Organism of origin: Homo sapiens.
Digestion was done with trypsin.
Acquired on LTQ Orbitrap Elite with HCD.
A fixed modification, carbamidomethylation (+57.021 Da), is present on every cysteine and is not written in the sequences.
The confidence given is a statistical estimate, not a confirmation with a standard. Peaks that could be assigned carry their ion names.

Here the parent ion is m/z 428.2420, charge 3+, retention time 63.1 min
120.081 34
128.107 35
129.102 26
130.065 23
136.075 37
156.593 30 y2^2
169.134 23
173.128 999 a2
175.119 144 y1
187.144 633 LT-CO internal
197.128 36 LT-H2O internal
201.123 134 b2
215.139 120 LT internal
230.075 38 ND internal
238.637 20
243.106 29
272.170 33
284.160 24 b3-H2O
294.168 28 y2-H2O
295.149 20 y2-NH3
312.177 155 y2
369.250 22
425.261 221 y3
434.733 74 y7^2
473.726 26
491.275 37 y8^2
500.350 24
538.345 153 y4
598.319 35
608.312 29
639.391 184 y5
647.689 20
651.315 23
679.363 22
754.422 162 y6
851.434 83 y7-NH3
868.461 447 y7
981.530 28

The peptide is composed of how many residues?
A total of 11 residues.

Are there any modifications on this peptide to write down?
No, none.

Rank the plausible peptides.
SLTLNDTLLHR, probability 99%